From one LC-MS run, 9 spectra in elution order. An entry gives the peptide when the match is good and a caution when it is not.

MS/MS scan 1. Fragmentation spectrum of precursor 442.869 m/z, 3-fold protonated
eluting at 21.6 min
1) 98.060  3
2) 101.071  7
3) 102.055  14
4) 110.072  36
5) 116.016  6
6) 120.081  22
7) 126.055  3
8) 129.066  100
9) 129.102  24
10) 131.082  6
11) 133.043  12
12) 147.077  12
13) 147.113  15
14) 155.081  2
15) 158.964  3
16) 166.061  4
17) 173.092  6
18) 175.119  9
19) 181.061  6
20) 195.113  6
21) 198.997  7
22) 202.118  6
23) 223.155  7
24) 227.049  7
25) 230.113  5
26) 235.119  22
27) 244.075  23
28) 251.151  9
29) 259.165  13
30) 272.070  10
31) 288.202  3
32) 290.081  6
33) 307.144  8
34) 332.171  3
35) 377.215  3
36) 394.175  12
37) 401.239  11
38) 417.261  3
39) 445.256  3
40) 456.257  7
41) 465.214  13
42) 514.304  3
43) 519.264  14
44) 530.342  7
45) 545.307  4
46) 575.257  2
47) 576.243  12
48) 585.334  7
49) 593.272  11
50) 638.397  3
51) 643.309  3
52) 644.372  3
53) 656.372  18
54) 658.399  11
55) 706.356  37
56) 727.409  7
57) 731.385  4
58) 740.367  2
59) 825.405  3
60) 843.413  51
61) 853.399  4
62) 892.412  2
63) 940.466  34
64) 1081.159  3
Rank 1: EC[Carbamidomethyl]PPHLQASC[Carbamidomethyl]K
Estimated confidence: 0.99
Alternatives: nothing close
Formula: C54H87N17O18S2
Assignments: 101.071 imm(Q), 102.055 a1, 110.072 imm(H), 129.102 y1-H2O, 133.043 imm(C(cam)), 147.113 y1, 272.070 b2-H2O, 290.081 b2, 307.144 y2, 332.171 internal PPH, 394.175 y3, 445.256 internal PPHL, 465.214 y4, 519.264 y9^2, 575.257 y5-H2O, 576.243 y5-NH3, 593.272 y5, 706.356 y6, 825.405 y7-H2O, 843.413 y7, 940.466 y8

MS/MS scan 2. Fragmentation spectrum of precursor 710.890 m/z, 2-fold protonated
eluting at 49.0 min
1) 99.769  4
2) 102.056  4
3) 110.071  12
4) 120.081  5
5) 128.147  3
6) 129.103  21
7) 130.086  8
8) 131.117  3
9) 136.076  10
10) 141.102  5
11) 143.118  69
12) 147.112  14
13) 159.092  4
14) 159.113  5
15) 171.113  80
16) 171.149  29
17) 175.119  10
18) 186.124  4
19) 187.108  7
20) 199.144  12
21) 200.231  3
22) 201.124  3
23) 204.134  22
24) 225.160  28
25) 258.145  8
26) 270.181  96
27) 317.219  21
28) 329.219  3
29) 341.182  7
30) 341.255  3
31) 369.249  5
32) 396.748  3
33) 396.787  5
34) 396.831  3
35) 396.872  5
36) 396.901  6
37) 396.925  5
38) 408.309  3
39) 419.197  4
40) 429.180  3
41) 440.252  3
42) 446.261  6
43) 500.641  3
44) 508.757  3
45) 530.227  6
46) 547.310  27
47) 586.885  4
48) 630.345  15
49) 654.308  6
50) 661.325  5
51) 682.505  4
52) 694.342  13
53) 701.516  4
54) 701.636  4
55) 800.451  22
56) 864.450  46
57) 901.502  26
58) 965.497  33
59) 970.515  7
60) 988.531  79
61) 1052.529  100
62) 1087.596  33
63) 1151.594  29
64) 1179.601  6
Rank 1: GIVVSTGLM[Oxidation]TEIGK
Estimated confidence: 0.99
Alternatives: nothing close
Formula: C61H109N15O21S
Assignments: 102.056 imm(E), 129.103 y1-H2O, 130.086 y1-NH3, 143.118 a2, 147.112 y1, 171.113 b2, 171.149 internal VV-CO, 186.124 y2-H2O, 187.108 y2-NH3, 199.144 internal VV, 204.134 y2, 270.181 b3, 317.219 y3, 341.255 a4, 369.249 b4, 419.197 internal TGLM[Oxidation], 446.261 y4, 547.310 y5, 630.345 y6-CH4SO, 694.342 y6, 800.451 y8-CH4SO, 864.450 y8, 901.502 y9-CH4SO, 965.497 y9, 988.531 y10-CH4SO, 1052.529 y10, 1087.596 y11-CH4SO, 1151.594 y11

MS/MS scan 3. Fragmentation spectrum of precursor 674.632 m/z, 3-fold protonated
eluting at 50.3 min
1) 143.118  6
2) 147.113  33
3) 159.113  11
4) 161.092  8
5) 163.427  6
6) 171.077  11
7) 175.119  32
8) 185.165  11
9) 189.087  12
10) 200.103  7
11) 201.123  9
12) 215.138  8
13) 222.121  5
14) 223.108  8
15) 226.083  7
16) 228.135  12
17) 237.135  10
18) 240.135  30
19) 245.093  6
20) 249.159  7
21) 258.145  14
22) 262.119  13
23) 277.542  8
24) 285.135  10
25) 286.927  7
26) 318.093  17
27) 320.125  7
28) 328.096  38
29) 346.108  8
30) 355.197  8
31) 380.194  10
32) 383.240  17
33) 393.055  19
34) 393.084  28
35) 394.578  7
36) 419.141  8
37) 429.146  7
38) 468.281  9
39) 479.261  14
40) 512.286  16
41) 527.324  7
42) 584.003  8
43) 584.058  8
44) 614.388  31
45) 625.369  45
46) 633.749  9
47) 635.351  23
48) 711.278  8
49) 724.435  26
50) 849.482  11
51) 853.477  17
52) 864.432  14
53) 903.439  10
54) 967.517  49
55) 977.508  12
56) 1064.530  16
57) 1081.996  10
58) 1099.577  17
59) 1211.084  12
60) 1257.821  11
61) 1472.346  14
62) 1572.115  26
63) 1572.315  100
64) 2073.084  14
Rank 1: ESM[Oxidation]TSDDLC[Carbamidomethyl]NEVLEHVK
Estimated confidence: 0.90
Alternatives: nothing close
Formula: C81H132N22O34S2
Assignments: 147.113 y1, 189.087 a2, 318.093 internal SDD, 346.108 b3-H2O, 380.194 internal LEH, 383.240 y3, 419.141 internal TSDD, 479.261 internal VLEH, 512.286 y4, 625.369 y5, 724.435 y6, 853.477 y7, 967.517 y8

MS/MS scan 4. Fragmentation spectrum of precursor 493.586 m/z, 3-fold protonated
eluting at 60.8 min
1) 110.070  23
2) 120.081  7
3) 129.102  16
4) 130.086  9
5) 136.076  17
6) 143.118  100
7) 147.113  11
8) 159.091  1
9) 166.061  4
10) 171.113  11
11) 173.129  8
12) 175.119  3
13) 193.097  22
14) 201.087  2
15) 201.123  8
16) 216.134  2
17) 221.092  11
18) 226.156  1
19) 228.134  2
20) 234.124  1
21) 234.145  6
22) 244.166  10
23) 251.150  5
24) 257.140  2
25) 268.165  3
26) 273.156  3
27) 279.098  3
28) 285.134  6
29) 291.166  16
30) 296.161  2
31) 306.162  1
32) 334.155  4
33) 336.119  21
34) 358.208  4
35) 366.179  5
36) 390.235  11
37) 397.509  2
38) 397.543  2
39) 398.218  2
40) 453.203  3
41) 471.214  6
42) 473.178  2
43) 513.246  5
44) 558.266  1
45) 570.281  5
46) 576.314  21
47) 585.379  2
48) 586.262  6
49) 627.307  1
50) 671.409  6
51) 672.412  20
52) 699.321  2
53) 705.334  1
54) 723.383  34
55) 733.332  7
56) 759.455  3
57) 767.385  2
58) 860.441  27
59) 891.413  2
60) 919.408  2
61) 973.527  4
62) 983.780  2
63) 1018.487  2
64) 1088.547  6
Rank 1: GLGYDIHFWVGSK
Estimated confidence: 0.99
Alternatives: nothing close
Formula: C71H99N17O18
Assignments: 110.070 imm(H), 120.081 imm(F), 129.102 y1-H2O, 130.086 y1-NH3, 136.076 imm(Y), 143.118 a2, 147.113 y1, 159.091 imm(W), 171.113 b2, 193.097 internal GY-CO, 216.134 y2-H2O, 221.092 internal GY, 228.134 b3, 234.145 y2, 251.150 internal IH, 257.140 internal HF-CO, 273.156 y3-H2O, 279.098 internal YD, 285.134 internal HF, 291.166 y3, 306.162 internal FW-CO, 334.155 internal FW, 336.119 internal GYD, 366.179 internal DIH, 390.235 y4, 398.218 internal IHF, 471.214 internal HFW, 513.246 internal DIHF, 570.281 internal HFWV, 576.314 y5, 723.383 y6, 860.441 y7, 973.527 y8, 1088.547 y9

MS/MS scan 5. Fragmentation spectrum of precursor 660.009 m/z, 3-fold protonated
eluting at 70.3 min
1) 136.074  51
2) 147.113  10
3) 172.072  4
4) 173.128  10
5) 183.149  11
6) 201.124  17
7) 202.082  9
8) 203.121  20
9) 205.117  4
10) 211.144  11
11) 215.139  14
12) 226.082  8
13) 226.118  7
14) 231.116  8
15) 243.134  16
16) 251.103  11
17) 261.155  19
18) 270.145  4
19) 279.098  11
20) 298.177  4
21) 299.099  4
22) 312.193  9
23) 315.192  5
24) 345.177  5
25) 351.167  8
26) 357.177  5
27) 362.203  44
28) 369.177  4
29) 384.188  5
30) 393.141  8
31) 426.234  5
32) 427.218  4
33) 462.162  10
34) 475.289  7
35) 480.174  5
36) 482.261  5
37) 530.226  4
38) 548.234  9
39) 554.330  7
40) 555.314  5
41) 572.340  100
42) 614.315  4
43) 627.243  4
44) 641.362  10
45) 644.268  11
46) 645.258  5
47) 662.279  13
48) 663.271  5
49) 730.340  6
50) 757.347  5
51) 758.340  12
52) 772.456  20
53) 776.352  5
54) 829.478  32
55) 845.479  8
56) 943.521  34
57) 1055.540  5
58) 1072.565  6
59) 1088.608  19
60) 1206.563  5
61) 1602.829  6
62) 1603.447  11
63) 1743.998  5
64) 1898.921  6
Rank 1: YDNSLSILENGLSPLTNK
Estimated confidence: 0.99
Alternatives: nothing close
Formula: C86H140N22O31
Assignments: 136.074 imm(Y), 147.113 y1, 172.072 internal NG, 173.128 internal SL-CO, 183.149 internal PL-CO, 201.124 internal SL, 202.082 internal NS, 211.144 internal PL, 215.139 internal LT, 243.134 internal LE, 251.103 a2, 261.155 y2, 279.098 b2, 298.177 internal LSP, 312.193 internal PLT, 345.177 y3-NH3, 357.177 internal LEN, 362.203 y3, 393.141 b3, 426.234 internal PLTN, 462.162 b4-H2O, 475.289 y4, 480.174 b4, 554.330 y5-H2O, 555.314 y5-NH3, 572.340 y5, 641.362 y6-H2O, 662.279 b6-H2O, 772.456 y7, 776.352 b7-NH3, 829.478 y8, 943.521 y9, 1055.540 y10-NH3, 1072.565 y10, 1206.563 b11

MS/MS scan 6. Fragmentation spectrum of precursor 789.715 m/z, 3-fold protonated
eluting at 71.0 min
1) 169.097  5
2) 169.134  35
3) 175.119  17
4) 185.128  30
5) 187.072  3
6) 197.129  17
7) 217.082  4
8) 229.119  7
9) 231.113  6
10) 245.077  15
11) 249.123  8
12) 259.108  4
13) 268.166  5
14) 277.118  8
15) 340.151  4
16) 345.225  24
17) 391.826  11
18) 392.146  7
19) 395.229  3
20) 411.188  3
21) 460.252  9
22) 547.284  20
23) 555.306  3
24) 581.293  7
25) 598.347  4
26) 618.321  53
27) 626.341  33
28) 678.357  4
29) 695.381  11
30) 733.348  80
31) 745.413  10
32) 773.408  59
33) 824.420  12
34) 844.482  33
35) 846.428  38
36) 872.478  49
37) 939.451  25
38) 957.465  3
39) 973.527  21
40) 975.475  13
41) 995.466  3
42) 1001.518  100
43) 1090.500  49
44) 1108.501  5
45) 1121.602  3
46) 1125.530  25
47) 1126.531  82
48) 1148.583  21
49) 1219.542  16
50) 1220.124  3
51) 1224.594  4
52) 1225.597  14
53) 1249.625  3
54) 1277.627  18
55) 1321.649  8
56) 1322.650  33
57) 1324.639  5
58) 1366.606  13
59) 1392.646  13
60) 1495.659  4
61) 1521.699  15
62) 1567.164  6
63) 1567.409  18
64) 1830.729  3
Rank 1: RGPPFAFVEFEDELDASDAVR
Estimated confidence: 0.99
Alternatives: nothing close
Formula: C106H155N27O35
Assignments: 175.119 y1, 187.072 internal DA, 217.082 internal ED-CO, 229.119 internal VE, 245.077 internal ED, 249.123 internal EF-CO, 259.108 internal EF-H2O, 277.118 internal EF, 345.225 y3, 392.146 internal FED, 460.252 y4, 547.284 y5, 555.306 b5, 598.347 a6, 618.321 y6, 626.341 b6, 733.348 y7, 745.413 a7, 773.408 b7, 844.482 a8, 846.428 y8, 872.478 b8, 957.465 y9-H2O, 973.527 a9, 975.475 y9, 1001.518 b9, 1090.500 y10, 1148.583 b10, 1219.542 y11, 1277.627 b11, 1366.606 y12, 1392.646 b12, 1495.659 y13, 1521.699 b13

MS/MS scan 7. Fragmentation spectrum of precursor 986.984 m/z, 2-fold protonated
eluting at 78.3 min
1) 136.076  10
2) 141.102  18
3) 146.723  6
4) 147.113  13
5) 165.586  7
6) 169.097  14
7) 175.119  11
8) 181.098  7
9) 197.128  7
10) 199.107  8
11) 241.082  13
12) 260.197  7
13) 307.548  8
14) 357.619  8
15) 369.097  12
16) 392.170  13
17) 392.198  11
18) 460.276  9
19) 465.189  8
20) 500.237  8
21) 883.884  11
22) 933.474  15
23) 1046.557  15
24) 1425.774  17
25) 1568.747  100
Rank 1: APTEEEGNVIDNLMEALK
Estimated confidence: 0.90
Alternatives: nothing close
Formula: C83H137N21O32S
Assignments: 141.102 a2, 147.113 y1, 169.097 b2, 260.197 y2, 460.276 y4, 933.474 y8, 1046.557 y9

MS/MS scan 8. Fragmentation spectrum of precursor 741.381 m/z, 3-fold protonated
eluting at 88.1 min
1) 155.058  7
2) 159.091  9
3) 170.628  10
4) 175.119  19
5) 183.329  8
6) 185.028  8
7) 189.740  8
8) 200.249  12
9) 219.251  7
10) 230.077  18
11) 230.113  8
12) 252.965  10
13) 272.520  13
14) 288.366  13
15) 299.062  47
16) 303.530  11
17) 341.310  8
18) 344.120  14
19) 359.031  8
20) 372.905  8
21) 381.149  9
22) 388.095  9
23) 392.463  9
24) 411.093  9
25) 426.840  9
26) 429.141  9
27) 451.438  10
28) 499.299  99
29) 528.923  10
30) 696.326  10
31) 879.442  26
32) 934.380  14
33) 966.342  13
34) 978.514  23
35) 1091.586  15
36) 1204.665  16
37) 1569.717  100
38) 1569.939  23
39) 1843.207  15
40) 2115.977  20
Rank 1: DNNFEDVLALLVHGADPNLR
Estimated confidence: 0.90
Alternatives: nothing close
Formula: C97H152N28O32
Assignments: 175.119 y1, 230.077 b2, 344.120 b3, 381.149 internal HGAD, 499.299 y4, 879.442 y8, 978.514 y9, 1091.586 y10

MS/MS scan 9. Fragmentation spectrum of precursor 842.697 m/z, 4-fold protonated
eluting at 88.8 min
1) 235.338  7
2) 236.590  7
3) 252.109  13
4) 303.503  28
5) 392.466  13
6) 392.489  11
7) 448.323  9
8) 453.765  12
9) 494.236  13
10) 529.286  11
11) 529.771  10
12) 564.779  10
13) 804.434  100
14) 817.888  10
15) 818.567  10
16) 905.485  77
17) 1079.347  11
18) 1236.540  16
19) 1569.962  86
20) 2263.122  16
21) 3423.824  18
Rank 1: NHIEPSDDSQLQKVFGIILSQITPFGSLQR
Estimated confidence: 0.60
Alternatives: nothing close
Assignments: 252.109 b2, 494.236 b4, 804.434 y7, 905.485 y8, 1236.540 b11

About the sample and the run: Species: Schistosoma mansoni. Sample conditions: material: esophageal fragment; time: adult, 45 days after mouse infection. Peptides were produced with trypsin as the protease.